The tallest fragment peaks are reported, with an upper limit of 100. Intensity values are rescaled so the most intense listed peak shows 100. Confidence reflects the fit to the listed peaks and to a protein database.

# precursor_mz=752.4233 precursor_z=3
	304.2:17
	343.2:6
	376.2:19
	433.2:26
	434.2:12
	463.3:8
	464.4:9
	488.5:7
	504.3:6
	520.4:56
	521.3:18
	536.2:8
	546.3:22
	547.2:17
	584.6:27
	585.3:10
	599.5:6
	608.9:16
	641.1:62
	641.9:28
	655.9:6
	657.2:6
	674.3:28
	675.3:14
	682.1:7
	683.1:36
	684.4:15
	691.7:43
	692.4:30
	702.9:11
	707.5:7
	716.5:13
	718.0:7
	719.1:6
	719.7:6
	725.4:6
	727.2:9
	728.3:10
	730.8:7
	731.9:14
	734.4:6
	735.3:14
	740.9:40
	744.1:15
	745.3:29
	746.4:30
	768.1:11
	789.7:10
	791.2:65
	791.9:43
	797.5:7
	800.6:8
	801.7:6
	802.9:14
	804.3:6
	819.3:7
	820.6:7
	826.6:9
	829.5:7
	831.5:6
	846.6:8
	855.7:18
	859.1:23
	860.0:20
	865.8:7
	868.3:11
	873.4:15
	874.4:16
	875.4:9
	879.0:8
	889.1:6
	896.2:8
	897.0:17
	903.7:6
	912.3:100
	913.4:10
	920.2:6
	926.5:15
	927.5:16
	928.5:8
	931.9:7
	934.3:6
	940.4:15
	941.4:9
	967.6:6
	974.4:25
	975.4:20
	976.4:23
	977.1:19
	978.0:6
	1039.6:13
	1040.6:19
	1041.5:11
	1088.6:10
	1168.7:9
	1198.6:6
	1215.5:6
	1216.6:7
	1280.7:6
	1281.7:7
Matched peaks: 304.2 y2, 433.2 y3, 546.3 y4, 674.3 y5, 745.3 y6, 874.4 y7, 975.4 y8, 1088.6 y9, 1216.6 y10, 608.9 y10²⁺, 343.2 b1, 926.5 b7, 1039.6 b8, 520.4 b8²⁺, 584.6 b9²⁺, 1280.7 b10, 641.1 b10²⁺, 691.7 b11²⁺, 791.2 b13²⁺, 855.7 b14²⁺, 912.3 b15²⁺, 728.3 y6-NH3, 1198.6 y10-H2O, 846.6 b14-H2O²⁺, 967.6 b16-H2O²⁺, 746.4 precursor-H2O³⁺, 675.3 y5 M+1, 875.4 y7 M+1
Best hit: [TMT6plex]-IIGAVDQIQLTQ[Deamidated]AQLEER (prob. 25%); alternatively [TMT6plex]-IIGAVDQIQ[Deamidated]LTQAQLEER (prob. 10%)
Neutral mass: 2254.248 Da

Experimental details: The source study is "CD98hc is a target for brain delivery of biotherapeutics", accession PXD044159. Sample organism: Homo sapiens. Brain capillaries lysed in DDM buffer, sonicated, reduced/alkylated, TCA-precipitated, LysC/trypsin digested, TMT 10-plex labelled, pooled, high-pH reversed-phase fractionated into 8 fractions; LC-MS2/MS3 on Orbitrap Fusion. Proteins were subjected to digestion with trypsin. For these measurements the instrument was Orbitrap Fusion and fragmentation was done by CID. The fragment scans are low resolution (about ±0.5 m/z).